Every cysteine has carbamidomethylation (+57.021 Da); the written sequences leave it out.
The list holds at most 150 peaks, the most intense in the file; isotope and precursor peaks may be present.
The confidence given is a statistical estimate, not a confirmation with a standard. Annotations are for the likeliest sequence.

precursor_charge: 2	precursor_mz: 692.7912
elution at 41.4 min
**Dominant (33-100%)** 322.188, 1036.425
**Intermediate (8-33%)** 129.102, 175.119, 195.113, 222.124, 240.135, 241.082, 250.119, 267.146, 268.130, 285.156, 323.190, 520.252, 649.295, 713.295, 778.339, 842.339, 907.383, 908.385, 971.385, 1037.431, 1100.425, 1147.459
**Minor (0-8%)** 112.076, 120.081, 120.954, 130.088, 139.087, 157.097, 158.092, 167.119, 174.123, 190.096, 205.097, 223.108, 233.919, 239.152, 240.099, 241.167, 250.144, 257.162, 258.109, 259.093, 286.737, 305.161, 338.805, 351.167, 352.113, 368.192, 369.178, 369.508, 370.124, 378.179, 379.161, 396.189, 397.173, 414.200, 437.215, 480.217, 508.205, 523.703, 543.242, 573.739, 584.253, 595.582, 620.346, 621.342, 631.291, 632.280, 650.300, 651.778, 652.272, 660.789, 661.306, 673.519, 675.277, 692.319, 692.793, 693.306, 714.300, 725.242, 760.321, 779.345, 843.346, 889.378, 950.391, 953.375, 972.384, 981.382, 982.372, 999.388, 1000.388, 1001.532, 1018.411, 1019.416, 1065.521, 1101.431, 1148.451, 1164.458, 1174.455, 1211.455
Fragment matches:
y1: 175.119
y2: 322.188
y3: 437.215
y4: 584.253
y5: 713.295
y6: 842.339
y7: 971.385
y8: 1100.425
b1: 157.097
b2: 285.156
b3: 414.200
b4: 543.242
y1-17: 158.092
y2-17: 305.161
y4-64: 520.252
y5-64: 649.295
y6-64: 778.339
y7-64: 907.383
y7-18: 953.375
y8-64: 1036.425
y9-17: 1211.455
b2-18: 267.146
b2-17: 268.130
b3-18: 396.189
b3-17: 397.173
b8-64: 999.388
a1: 129.102
a2: 257.162
precursor-64^2: 660.789
precursor^2: 692.793
internal QE-18: 240.099
internal EE-18: 241.082
internal QE: 258.109
internal EE: 259.093
imm. F: 120.081
y2 M+1: 323.190
y5-64 M+1: 650.300
y5 M+1: 714.300
y6-64 M+1: 779.345
y6 M+1: 843.346
y7-64 M+1: 908.385
y7 M+1: 972.384
y8-64 M+1: 1037.431
y8 M+1: 1101.431
Proposed sequence: [Formyl]-KQEEEEM[Oxidation]DFR
Certainty: highly likely
Error: +4.8 ppm; Intensity explained: 71%; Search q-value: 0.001; Protein match: RAC-alpha serine/threonine-protein kinase (AKT1, P31749); Protein positions: 112-121; Measured neutral mass: 1383.568 Da

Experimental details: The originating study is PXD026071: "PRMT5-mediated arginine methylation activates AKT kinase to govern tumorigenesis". Taxon: Homo sapiens. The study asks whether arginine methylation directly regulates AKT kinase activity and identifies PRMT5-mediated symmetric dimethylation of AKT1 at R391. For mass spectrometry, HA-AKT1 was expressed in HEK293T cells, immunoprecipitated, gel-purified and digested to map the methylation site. Experimental condition: strain: HEK293T; material: cells; genotype: HA-AKT1 overexpression; time: 48 h post transfection; extract: HA immunoprecipitation, AKT1 gel band. The protein sample was treated with trypsin for digestion. Acquired on Orbitrap Fusion Lumos with HCD.